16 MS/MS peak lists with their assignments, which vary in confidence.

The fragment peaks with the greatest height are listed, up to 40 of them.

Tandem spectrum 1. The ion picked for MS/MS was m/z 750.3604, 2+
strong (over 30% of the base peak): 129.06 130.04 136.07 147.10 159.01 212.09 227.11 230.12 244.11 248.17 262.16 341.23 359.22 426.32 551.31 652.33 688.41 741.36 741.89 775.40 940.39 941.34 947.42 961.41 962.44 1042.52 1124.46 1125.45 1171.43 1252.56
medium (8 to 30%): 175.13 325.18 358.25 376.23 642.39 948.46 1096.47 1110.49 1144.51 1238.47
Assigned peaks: 147.10 (y1 +K), 248.17 (y2 +T), 376.23 (y3 +Q), 941.34 (y7), 244.11 (b2 +SR), 688.41 (b6), 775.40 (b7 +S), 961.41 (b8 +W), 1124.46 (b9 +Y), 1252.56 (b10 +Q), 129.06 (y1-H2O), 358.25 (y3-H2O), 1238.47 (y10-H2O), 227.11 (b2-NH3), 1096.47 (a9), 741.36 (p-H2O++), 136.07 (immonium Y), 159.01 (immonium W), 962.44 (b8 iso1), 1125.45 (b9 iso1)
Candidate: SRTE[+14.0157]AESWYQTK [moderate] or SRTEAE[+14.0157]SWYQTK [very low]
The fragments leave the site open.

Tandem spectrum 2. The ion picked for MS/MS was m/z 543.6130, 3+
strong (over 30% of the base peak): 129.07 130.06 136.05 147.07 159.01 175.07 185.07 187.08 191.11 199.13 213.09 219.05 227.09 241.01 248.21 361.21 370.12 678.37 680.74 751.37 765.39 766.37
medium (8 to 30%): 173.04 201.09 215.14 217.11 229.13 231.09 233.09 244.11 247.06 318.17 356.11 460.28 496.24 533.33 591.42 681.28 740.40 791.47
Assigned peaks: 147.07 (y1 +K), 248.21 (y2 +T), 361.21 (y3 +L), 460.28 (y4 +V), 591.42 (y5 +M), 678.37 (y6 +S), 765.39 (y7 +S), 219.05 (b2 +AF), 751.37 (b6), 129.07 (y1-H2O), 201.09 (b2-H2O), 191.11 (a2), 231.09 (y2-NH3 or y4++), 136.05 (immonium Y), 766.37 (y7 iso1)
Candidate: AFYPEE[+14.0157]ISSMVLTK [low] or AFYPE[+14.0157]EISSMVLTK [low] or TFFPEEISSMVLTK [very low]

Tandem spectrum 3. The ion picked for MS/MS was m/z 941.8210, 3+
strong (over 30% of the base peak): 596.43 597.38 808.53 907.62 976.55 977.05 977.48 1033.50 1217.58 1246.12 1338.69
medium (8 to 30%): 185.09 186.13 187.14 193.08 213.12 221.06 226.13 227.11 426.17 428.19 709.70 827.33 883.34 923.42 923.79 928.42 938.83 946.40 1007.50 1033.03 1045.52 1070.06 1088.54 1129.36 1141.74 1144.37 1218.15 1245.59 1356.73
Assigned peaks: 186.13 (y3++ +VPR), 428.19 (y4 +G), 596.43 (y6 +PA), 808.53 (y8 +VI), 907.62 (y9 +V), 1338.69 (y13), 928.42 (y17++), 976.55 (y18++ +P), 1033.50 (y19++ +L), 1217.58 (y22++ +PE[+14.0157]Q), 1246.12 (y23++ +G), 221.06 (b2 +GY), 1218.15 (b23-H2O++), 193.08 (a2), 597.38 (y6 iso1)
Candidate: GYLGPE[+14.0157]QLPDC[+57.0215]LKGC[+57.0215]DVVVIPAGVPR [high]

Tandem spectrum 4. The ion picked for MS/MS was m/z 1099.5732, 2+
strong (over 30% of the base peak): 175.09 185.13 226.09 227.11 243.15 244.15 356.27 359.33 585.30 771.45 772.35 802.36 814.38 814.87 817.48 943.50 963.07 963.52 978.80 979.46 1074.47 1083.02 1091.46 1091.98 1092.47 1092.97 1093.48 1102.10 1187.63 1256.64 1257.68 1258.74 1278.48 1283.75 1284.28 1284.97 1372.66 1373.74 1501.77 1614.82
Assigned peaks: none made
Candidate: unidentified

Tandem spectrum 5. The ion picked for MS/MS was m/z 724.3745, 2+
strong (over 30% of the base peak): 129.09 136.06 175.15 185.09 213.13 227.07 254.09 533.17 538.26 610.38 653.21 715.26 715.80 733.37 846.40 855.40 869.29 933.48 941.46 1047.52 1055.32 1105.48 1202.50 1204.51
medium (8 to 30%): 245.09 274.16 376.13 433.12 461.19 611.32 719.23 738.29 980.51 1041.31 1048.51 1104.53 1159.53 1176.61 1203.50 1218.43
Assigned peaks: 175.15 (y1 +R), 461.19 (y4 +TKG), 733.37 (y6 +E[+14.0157]E), 846.40 (y7 +L), 933.48 (y8 +S), 1047.52 (y9 +N), 1176.61 (y10 +E), 1159.53 (y10-NH3), 254.09 (b3-H2O), 715.80 (p-H2O++), 1048.51 (y9 iso1)
Candidate: ASLENSLE[+14.0157]ETKGR [low] or ASLENSLEE[+14.0157]TKGR [low]
The fragments leave the site open.

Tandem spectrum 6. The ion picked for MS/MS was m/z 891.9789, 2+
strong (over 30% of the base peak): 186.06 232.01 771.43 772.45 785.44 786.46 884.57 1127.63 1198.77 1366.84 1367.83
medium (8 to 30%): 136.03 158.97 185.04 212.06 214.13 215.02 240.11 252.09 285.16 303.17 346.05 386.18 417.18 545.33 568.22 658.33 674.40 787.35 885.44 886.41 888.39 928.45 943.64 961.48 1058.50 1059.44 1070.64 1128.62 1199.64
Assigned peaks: 545.33 (y4), 658.33 (y5 +L), 771.43 (y6 +L), 884.57 (y7 +I), 1070.64 (y9 +SV), 1127.63 (y10 +G), 1198.77 (y11 +A), 1366.84 (y13 +PA), 232.01 (b2 +AC[+57.0215]), 303.17 (b3 +A), 417.18 (b4 +N), 214.13 (b2-H2O), 215.02 (b2-NH3), 285.16 (b3-H2O), 568.22 (b6-NH3), 772.45 (y6 iso1), 885.44 (y7 iso1), 1128.62 (y10 iso1), 1199.64 (y11 iso1), 1367.83 (y13 iso1)
Candidate: AC[+57.0215]ANPAAGSVILLE[+14.0157]NLR [moderate] or AC[+57.0215]ANPAAGSVILLENLR[+14.0157] [very low]
The fragments leave the site open.

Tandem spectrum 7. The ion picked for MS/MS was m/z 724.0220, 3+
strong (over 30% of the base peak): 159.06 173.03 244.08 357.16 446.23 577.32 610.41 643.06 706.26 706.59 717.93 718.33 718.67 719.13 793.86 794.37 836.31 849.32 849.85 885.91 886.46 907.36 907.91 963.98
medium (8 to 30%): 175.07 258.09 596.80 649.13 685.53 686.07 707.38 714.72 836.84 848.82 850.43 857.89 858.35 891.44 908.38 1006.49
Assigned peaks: 175.07 (y1 +R), 577.32 (y5), 706.26 (y6 +E), 1006.49 (y9 +DGK), 596.80 (y10++ +W), 793.86 (y13++ +HQE), 858.35 (y14++ +Q), 907.91 (y15++ +V), 963.98 (y16++ +L), 643.06 (y16+++), 686.07 (y18+++ +GA), 173.03 (b2 +DG), 244.08 (b3 +A), 357.16 (b4 +L), 849.32 (b8), 258.09 (y2-H2O), 848.82 (y14-H2O++), 891.44 (y8 or b16++), 718.33 (p-H2O+++), 159.06 (immonium W)
Candidate: DGALVQHQEWDGKESTITR [very high]

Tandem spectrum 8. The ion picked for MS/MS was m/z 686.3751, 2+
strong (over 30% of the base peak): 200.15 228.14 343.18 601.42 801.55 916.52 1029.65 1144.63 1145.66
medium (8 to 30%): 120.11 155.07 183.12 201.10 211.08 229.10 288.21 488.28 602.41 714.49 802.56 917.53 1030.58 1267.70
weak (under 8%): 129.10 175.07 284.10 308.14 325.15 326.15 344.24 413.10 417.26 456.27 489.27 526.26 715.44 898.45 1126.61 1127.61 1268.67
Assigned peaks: 175.07 (y1 +R), 417.26 (y3 +E[+14.0157]V), 488.28 (y4 +A), 601.42 (y5 +I), 714.49 (y6 +I), 801.55 (y7 +S), 916.52 (y8 +D), 1029.65 (y9 +L), 1144.63 (y10 +D), 228.14 (b2 +NL), 343.18 (b3 +D), 456.27 (b4 +L), 898.45 (y8-H2O), 1126.61 (y10-H2O), 211.08 (b2-NH3), 325.15 (b3-H2O), 326.15 (b3-NH3), 200.15 (a2), 489.27 (y4 iso1), 602.41 (y5 iso1), 715.44 (y6 iso1), 802.56 (y7 iso1), 917.53 (y8 iso1), 1030.58 (y9 iso1), 1145.66 (y10 iso1)
Candidate: NLDLDSIIAE[+14.0157]VR [moderate] or NLDLDSIIAEVR[+14.0157] [very low]
The fragments leave the site open.

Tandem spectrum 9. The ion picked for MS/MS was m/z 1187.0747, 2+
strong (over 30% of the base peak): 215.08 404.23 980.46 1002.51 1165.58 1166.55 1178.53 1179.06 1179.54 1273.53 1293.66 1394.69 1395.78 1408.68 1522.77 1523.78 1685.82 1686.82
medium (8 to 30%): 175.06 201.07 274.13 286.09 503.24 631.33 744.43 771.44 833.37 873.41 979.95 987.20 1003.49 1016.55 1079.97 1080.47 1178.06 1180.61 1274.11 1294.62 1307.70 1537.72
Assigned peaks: 175.06 (y1 +R), 404.23 (y4 +TAG), 503.24 (y5 +V), 631.33 (y6 +Q), 744.43 (y7 +L), 873.41 (y8 +E), 1002.51 (y9 +E), 1165.58 (y10 +Y), 1293.66 (y11 +K), 1394.69 (y12 +T), 1522.77 (y13 +Q), 1685.82 (y14 +Y), 980.46 (y16++ +SW), 1079.97 (y18++ +AE), 215.08 (b2 +AE[+14.0157]), 286.09 (b3 +A), 1080.47 (b9), 833.37 (b7-H2O), 1178.53 (p-H2O++), 1003.49 (y9 iso1), 1166.55 (y10 iso1), 1294.62 (y11 iso1), 1395.78 (y12 iso1), 1523.78 (y13 iso1), 1686.82 (y14 iso1)
Candidate: AE[+14.0157]AESWYQTKYEELQVTAGR [high]

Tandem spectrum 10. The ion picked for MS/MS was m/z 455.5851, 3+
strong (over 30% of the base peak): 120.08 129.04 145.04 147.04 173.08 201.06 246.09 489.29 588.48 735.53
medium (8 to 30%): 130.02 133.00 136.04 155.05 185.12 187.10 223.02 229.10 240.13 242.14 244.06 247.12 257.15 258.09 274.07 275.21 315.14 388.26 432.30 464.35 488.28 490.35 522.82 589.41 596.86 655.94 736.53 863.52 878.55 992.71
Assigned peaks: 147.04 (y1 +K), 275.21 (y2 +K), 388.26 (y3 +L), 489.29 (y4 +T), 588.48 (y5 +V), 735.53 (y6 +F), 246.09 (y6+++), 878.55 (y7 +E[+14.0157]), 992.71 (y8 +N), 596.86 (y10++ +AE), 173.08 (b2 +TA), 244.06 (b3 +A), 129.04 (y1-H2O), 257.15 (y2-H2O), 258.09 (y2-NH3), 155.05 (b2-H2O), 145.04 (a2), 120.08 (immonium F), 490.35 (y4 iso1), 589.41 (y5 iso1), 736.53 (y6 iso1)
Candidate: TAAENE[+14.0157]FVTLKK [high]

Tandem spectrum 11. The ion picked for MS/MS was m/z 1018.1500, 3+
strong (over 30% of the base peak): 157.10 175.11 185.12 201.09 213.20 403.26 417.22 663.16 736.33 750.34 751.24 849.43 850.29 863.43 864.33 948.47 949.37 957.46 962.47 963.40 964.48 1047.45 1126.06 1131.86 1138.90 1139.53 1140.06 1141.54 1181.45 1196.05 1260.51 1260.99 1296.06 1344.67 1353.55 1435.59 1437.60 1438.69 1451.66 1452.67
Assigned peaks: none made
Candidate: unidentified

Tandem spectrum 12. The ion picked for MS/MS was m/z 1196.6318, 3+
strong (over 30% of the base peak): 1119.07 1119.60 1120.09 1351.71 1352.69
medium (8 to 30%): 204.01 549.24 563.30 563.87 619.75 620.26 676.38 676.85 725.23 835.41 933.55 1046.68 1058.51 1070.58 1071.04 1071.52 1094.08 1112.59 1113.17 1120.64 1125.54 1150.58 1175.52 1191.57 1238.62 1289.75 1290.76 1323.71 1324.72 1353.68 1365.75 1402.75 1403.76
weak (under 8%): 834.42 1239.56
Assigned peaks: 620.26 (y5), 834.42 (y7 +TL), 933.55 (y8 +V), 1046.68 (y9 +L), 1289.75 (y11 +NE), 1402.75 (y12 +L), 1070.58 (y19++), 1119.07 (y20++ +P), 1125.54 (b10), 563.30 (b10++), 1238.62 (b11 +L), 619.75 (b11++), 1351.71 (b12 +L), 676.38 (b12++), 725.23 (b13++ +P), 1058.51 (b19++), 1150.58 (b21++ +AL), 1323.71 (a12), 1175.52 (y10 or y21++), 1239.56 (b11 iso1), 1290.76 (y11 iso1), 1352.69 (b12 iso1), 1403.76 (y12 iso1)
Candidate: SGNTFRPEVHLLPPPSEE[+14.0157]LALNELVTLTC[+57.0215]LAR [very low] or SGNTFRPEVHLLPPPSE[+14.0157]ELALNELVTLTC[+57.0215]LAR [very low]
The fragments leave the site open.

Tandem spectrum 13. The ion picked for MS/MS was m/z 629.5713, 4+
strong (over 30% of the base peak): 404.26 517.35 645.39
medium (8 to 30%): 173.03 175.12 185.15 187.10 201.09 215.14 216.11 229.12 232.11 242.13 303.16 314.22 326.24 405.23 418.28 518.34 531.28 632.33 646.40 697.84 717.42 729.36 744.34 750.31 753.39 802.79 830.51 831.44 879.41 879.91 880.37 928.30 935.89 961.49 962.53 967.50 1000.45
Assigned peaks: 175.12 (y1 +R), 232.11 (y2 +G), 303.16 (y3 +A), 404.26 (y4 +T), 517.35 (y5 +I), 645.39 (y6 +Q), 697.84 (y12++), 216.11 (b2 +SK), 717.42 (b7), 830.51 (b8 +L), 750.31 (b13++), 879.41 (b15++ +EE), 935.89 (b16++ +L), 215.14 (y2-NH3), 405.23 (y4 iso1), 518.34 (y5 iso1), 646.40 (y6 iso1), 831.44 (b8 iso1)
Candidate: SKAEAE[+14.0157]SLYQSKYEELQITAGR [low] or SKAE[+14.0157]AESLYQSKYEELQITAGR [low]
The fragments leave the site open.

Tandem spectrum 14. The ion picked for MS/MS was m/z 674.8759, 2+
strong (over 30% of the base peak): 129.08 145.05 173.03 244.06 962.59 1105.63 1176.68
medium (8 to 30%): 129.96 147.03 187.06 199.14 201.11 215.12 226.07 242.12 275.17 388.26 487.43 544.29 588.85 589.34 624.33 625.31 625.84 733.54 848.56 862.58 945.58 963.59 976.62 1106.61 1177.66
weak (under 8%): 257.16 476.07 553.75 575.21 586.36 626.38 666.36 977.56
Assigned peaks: 147.03 (y1 +K), 275.17 (y2 +K), 388.26 (y3 +L), 487.43 (y4 +V), 586.36 (y5 +V), 733.54 (y6 +F), 862.58 (y7 +E), 976.62 (y8 +N), 1105.63 (y9 +E), 553.75 (y9++), 1176.68 (y10 +A), 588.85 (y10++), 624.33 (y11++ +A), 173.03 (b2 +TA), 244.06 (b3 +A), 129.08 (y1-H2O), 257.16 (y2-H2O), 544.29 (y9-H2O++), 226.07 (b3-H2O), 145.05 (a2), 977.56 (y8 iso1), 1106.61 (y9 iso1), 1177.66 (y10 iso1)
Candidate: TAAENEFVVLKK [moderate] or TAAE[+14.0157]NDFVVLKK [very low]
More than one peptide fits the precursor and some of the fragments.

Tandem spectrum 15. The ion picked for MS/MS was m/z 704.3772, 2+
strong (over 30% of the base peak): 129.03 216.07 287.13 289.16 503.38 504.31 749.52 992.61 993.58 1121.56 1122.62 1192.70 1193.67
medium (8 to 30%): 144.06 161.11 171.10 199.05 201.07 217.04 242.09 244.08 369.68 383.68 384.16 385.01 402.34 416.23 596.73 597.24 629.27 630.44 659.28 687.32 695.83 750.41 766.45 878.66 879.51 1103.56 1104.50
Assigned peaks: 289.16 (y2 +K[+14.0157]K), 402.34 (y3 +I), 503.38 (y4 +T), 749.52 (y6 +FV), 878.66 (y7 +E), 992.61 (y8 +N), 1121.56 (y9 +E), 1192.70 (y10 +A), 216.07 (b2 +TN), 287.13 (b3 +A), 416.23 (b4 +E), 659.28 (b6 +NE), 129.03 (y1-H2O), 1103.56 (y9-H2O), 199.05 (b2-NH3), 750.41 (y6 iso1), 993.58 (y8 iso1), 1193.67 (y10 iso1)
Candidate: TNAENEFVTIK[+14.0157]K [high]

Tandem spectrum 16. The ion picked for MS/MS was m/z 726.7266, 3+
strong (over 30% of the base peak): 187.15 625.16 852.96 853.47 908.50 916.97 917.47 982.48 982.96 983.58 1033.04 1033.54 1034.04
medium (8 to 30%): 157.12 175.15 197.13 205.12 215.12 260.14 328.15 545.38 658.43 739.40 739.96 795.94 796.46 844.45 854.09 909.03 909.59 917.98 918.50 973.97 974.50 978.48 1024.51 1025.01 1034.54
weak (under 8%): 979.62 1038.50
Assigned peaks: 175.15 (y1 +R), 545.38 (y4 +E[+14.0157]KV), 658.43 (y5 +L), 908.50 (y7 +SY), 625.16 (y10++ +RLA), 739.40 (y12++ +ND), 795.94 (y13++ +L), 852.96 (y14++ +N), 917.47 (y15++ +Q), 982.96 (y16++ +M), 1033.54 (y17++ +T), 215.12 (b2 +IT), 157.12 (y1-H2O), 197.13 (b2-H2O), 328.15 (b3-H2O), 187.15 (a2)
Candidate: ITMQNLNDRLASYLE[+14.0157]KVR [moderate] or ITMQNLNDRLASYLEK[+14.0157]VR [very low]
The fragments leave the site open.

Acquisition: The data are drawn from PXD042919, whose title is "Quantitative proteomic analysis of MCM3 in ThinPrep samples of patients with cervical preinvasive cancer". Species: Homo sapiens. Pilot clinical proteomics study testing whether proteins measured in residual ThinPrep cervical cytology samples (notably MCM3 and EVPL) can discriminate women with no lesion (NILM), ASC-US and low-grade lesion or worse (≥LSIL). These runs are the label-free DDA shotgun analyses of individual patient ThinPrep samples, measured in monthly batches on two Orbitrap instruments; targeted PRM was used for quantification. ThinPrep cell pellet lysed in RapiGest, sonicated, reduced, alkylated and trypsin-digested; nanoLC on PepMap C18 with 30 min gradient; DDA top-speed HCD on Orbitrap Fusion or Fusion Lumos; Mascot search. The proteins underwent trypsin digestion. Fragment m/z values are accurate only to about 0.5.